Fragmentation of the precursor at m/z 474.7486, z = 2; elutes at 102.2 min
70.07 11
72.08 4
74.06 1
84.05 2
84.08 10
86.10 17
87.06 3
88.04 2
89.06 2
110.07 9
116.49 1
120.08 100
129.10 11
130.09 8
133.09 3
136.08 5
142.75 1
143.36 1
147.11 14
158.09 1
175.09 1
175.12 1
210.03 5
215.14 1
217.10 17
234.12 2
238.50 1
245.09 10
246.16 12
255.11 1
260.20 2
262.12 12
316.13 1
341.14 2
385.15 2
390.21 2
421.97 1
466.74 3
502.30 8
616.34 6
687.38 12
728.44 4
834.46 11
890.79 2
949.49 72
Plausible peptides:
1. FNANNQLK | 99%
Calculated mass: 947.4825 Da | Precursor mass error: +0.2 ppm | Cleavages seen: 5 of 7 | Observed mass: 947.483 Da | Residues the ladder does not order: F1-N2, N5-Q6
Peak labels: imm(Q-NH3) 84.05, imm(K-NH3) 84.08, imm(L/I) 86.10, imm(N) 87.06, imm(F) 120.08, y1-H2O 129.10, y1-NH3 130.09, y1 147.11, a2 234.12, b2-NH3 245.09, y2 260.20, b2 262.12, b3-NH3 316.13, y4 502.30, y5 616.34, y6 687.38

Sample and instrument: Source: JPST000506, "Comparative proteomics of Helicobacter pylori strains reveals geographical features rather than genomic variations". Sample conditions: organism: Helicobacter pylori. Protease for the digest: trypsin.